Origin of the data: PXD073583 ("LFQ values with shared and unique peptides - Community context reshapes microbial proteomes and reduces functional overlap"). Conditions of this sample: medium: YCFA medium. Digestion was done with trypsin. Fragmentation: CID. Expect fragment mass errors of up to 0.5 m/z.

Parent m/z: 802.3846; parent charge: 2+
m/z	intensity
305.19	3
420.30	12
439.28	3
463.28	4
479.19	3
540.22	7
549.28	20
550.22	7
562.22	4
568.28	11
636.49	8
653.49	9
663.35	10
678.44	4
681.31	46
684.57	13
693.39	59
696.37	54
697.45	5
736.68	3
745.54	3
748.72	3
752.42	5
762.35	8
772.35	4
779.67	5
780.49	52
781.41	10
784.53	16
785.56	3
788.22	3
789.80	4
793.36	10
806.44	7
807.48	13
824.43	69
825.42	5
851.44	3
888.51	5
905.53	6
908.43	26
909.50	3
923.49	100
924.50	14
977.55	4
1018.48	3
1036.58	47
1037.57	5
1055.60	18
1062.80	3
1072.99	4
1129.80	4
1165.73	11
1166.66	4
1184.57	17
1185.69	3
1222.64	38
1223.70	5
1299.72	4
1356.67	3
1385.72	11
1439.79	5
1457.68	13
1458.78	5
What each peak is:
305.19: y(3) +GTK
420.30: y(4) +D
549.28: y(5) +E
696.37: y(6) +F
824.43: y(7) +Q
923.49: y(8) +V
1036.58: y(9) +I
1165.73: y(10) +E
1222.64: y(11) +G
1385.72: y(12) +Y
693.39: y(12)(2+)
439.28: b(4)
568.28: b(5) +E
681.31: b(6) +I
780.49: b(7) +V
908.43: b(8) +Q
1055.60: b(9) +F
1184.57: b(10) +E
1299.72: b(11) +D
1356.67: b(12) +G
1457.68: b(13) +T
678.44: y(6)-18
806.44: y(7)-18
807.48: y(7)-17
905.53: y(8)-18
1018.48: y(9)-18
684.57: y(12)-18(2+)
663.35: b(6)-18
762.35: b(7)-18
1439.79: b(13)-18
540.22: a(5)
653.49: a(6)
752.42: a(7)
793.36: precursor-18(2+)
697.45: y(6) isotope
781.41: b(7) isotope
825.42: y(7) isotope
909.50: b(8) isotope
924.50: y(8) isotope
1185.69: b(10) isotope
1223.70: y(11) isotope
1458.78: b(13) isotope
Hits:
#1 AFYGEIVQFEDGTK	99%
Error: -1.2 ppm
Matched intensity: 88%
Cleavages seen: 12 of 13
Order not shown by the fragments: A1-F2